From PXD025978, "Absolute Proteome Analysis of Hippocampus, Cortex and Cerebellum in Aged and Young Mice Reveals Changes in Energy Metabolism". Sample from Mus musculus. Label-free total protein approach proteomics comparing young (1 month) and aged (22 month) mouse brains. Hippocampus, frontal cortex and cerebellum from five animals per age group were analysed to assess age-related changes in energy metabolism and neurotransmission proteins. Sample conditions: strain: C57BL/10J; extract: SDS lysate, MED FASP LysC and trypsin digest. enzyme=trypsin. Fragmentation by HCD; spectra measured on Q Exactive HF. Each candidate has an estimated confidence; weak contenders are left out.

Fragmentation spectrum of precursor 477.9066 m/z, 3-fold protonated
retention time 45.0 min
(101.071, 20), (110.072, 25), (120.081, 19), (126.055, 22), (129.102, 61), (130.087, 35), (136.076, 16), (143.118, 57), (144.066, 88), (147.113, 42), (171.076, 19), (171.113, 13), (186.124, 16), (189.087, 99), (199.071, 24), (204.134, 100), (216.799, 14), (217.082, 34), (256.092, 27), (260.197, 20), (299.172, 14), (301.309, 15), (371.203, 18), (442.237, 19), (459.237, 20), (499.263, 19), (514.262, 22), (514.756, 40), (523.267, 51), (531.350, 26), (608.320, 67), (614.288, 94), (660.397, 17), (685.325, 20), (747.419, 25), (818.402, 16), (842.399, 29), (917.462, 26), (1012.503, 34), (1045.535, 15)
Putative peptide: DTGIQVDRDLDGK [almost certain, 99%]
Modifications: none; Formula: C58H98N18O24; Precursor mass error: -1.5 ppm; Share of listed intensity explained: 60%; Cleavages seen: 6 of 12; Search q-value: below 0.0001; From protein: Nitric oxide synthase 1 (Nos1, Q9Z0J4); Taxon: Mus musculus; Measured neutral mass: 1430.698 Da; Order not fixed by the main ion series: D1-T2, G3-I4, D7-D11
Ion assignments:
ion	m/z
y_1	147.113
y_2	204.134
y_7	818.402
y_8	917.462
y_8++	459.237
y_9	1045.535
y_9++	523.267
y_11++	608.320
b_2	217.082
y_1-H2O	129.102
y_1-NH3	130.087
y_2-H2O	186.124
y_9-H2O++	514.262
y_9-NH3++	514.756
b_2-H2O	199.071
b_3-H2O	256.092
a_2	189.087
int GI-CO	143.118
int GI	171.113
int GIQ	299.172
Imm-Q	101.071
Likely also present: RDVAGDASESALLK, charge 3, m/z 477.92; its peaks: y_2 260.197, b_3 371.203, b_5 499.263, y_5 531.350, b_6 614.288, y_6 660.397, b_7 685.325, y_7 747.419